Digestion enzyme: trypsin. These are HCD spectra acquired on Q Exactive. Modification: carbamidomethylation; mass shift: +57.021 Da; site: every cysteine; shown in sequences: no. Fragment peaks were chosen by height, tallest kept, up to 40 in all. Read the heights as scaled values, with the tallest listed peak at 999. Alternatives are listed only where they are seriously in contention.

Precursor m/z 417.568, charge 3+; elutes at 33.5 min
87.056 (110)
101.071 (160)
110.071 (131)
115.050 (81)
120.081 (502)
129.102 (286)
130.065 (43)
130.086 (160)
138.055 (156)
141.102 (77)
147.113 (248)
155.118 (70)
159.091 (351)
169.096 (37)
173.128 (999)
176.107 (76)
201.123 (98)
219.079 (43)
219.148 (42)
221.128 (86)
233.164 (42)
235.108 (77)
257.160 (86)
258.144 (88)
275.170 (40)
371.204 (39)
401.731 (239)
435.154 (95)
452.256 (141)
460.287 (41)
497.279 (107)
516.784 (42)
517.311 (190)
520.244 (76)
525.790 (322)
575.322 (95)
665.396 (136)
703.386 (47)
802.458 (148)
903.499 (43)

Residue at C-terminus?
Lysine (K)

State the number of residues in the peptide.
Residue count: 9.

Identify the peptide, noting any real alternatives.
TVFTHK[+114.0429]YLK (confidence 0.99)

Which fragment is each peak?
173.128 is a2, 120.081 is imm. F, 525.790 is y7²⁺, 129.102 is y1-H2O, 147.113 is y1, 401.731 is y5²⁺, 130.086 is y1-NH3, 802.458 is y5, 452.256 is y6²⁺, 665.396 is y4, 110.071 is imm. H, 201.123 is b2, 575.322 is y8²⁺, 903.499 is y6, 516.784 is y7-H2O²⁺

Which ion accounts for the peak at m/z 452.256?
m/z 452.256 is assigned as y6²⁺, that is, the last 6 residues (THKYLK), charge 2+.